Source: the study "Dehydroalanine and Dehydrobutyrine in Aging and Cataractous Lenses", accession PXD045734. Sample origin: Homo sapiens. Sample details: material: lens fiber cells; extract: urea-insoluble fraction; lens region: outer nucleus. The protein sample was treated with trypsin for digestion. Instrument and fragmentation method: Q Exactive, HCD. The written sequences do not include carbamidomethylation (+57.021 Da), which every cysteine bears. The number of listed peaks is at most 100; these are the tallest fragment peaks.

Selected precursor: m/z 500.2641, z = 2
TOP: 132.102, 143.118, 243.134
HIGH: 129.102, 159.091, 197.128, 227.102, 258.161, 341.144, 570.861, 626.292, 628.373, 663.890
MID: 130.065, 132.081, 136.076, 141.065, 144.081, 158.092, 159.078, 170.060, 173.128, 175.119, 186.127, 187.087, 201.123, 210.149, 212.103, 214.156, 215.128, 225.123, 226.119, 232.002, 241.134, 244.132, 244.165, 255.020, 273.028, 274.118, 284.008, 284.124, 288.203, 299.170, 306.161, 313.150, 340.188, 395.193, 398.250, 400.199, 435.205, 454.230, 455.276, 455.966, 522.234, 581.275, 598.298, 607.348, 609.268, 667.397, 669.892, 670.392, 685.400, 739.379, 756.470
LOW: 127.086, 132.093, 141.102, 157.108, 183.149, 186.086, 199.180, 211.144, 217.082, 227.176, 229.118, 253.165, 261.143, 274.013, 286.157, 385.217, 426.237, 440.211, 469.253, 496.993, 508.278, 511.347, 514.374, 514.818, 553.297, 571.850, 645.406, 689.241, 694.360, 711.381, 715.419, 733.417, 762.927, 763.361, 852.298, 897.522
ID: WVGGPEIEL
Est. probability: 98%
Could also be: n/a
Backbone bonds with an ion: 5 of 8; Protein: T-complex protein 1 subunit epsilon (CCT5, P48643); Position in protein: 324-332; Measured neutral mass: 998.514 Da
Interpreted peaks:
132.102 → y_1
159.091 → Imm-W
212.103 → internal GGP
243.134 → y_2-H2O
258.161 → a_2
261.143 → y_2
284.124 → internal GPE
286.157 → b_2
340.188 → internal PEI
341.144 → internal GGPE
400.199 → b_4
598.298 → a_6
626.292 → b_6
711.381 → a_7
739.379 → b_7